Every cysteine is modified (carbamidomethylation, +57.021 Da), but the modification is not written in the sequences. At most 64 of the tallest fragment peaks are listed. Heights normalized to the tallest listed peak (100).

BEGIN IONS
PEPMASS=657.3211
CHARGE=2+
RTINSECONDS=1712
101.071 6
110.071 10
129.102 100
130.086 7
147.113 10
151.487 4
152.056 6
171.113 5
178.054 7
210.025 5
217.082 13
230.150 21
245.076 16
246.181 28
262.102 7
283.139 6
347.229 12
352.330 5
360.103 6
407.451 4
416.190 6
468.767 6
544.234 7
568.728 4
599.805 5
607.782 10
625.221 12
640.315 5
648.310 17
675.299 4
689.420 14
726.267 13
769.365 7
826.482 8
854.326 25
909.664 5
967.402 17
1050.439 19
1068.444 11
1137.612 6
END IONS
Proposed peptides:
1) DEDQHTQITKV, 0.99
Elemental formula: C54H88N16O22 | Theoretical neutral mass: 1312.6259 Da | Explained intensity: 54% | Cleavages seen: 9 of 10 | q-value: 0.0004 | Precursor neutral mass: 1312.628 Da | Termini: one end was not made by the enzyme
Identified fragments: 101.071 is imm Q | 110.071 is imm H | 217.082 is a2 | 230.150 is TK internal | 245.076 is b2 | 246.181 is y2 | 347.229 is y3 | 360.103 is b3 | 468.767 is y8-H2O++ | 599.805 is y10++ | 625.221 is b5 | 648.310 is precursor-H2O++ | 689.420 is y6 | 726.267 is b6 | 826.482 is y7 | 854.326 is b7 | 967.402 is b8 | 1050.439 is b9-H2O | 1068.444 is b9

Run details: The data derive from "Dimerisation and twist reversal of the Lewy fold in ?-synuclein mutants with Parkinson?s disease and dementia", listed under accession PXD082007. Material from Homo sapiens was analysed. The sample: material: brain; extract: sarkosyl-insoluble fraction; method: label-free LC-MS/MS, Q Exactive Plus. The digest was prepared with trypsin. The technique used to fragment the peptides was HCD.